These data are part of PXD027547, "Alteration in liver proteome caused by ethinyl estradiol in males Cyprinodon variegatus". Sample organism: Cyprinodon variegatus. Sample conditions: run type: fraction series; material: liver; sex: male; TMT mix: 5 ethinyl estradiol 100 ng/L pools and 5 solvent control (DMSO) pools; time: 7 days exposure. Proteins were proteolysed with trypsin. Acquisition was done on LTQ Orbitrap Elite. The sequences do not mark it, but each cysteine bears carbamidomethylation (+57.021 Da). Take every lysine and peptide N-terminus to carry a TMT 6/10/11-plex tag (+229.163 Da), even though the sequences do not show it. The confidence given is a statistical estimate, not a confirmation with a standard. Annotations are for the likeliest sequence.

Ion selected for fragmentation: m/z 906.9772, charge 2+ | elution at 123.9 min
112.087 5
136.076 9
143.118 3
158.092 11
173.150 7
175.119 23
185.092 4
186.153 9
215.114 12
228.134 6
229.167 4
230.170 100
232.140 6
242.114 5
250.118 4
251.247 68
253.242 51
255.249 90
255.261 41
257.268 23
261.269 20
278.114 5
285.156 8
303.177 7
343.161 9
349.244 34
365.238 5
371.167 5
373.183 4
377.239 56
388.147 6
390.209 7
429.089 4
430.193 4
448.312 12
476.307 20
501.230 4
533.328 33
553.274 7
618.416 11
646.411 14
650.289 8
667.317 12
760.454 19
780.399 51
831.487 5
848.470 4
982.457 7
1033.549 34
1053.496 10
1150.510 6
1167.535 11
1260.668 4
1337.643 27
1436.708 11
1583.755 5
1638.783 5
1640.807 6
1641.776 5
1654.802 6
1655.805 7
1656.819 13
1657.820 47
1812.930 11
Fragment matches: 175.119 (y1 +R); 232.140 (y2 +G); 303.177 (y3 +A); 390.209 (y4 +S); 553.274 (y5 +Y); 667.317 (y6 +N); 780.399 (y7 +I); 982.457 (y9 +SD); 1053.496 (y10 +A); 1167.535 (y11 +N); 1337.643 (y13 +GI); 1436.708 (y14 +V); 377.239 (b1 +F); 476.307 (b2 +V); 533.328 (b3 +G); 646.411 (b4 +I); 760.454 (b5 +N); 831.487 (b6 +A); 1033.549 (b8 +SD); 1260.668 (b10 +IN); 158.092 (y1-NH3); 215.114 (y2-NH3); 373.183 (y4-NH3); 650.289 (y6-NH3); 1150.510 (y11-NH3); 349.244 (a1); 448.312 (a2); 618.416 (a4); 228.134 (int. IN); 250.118 (int. NY-CO); 278.114 (int. NY); 285.156 (int. GIN); 343.161 (int. DIN); 388.147 (int. NASD); 430.193 (int. SDIN); 112.087 (immonium R-NH3); 136.076 (immonium Y); 230.170 (whole tag)
Likeliest peptide: FVGINASDINYSAGR (prob. 0.99)
Chemical formula: C77[13C]4H126N21[15N]O25
Precursor error: +1.6 ppm
Share of listed intensity explained: 58%
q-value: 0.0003
Taxon: Cyprinodon variegatus
Neutral mass: 1811.940 Da
Order not shown by the fragments: S7-D8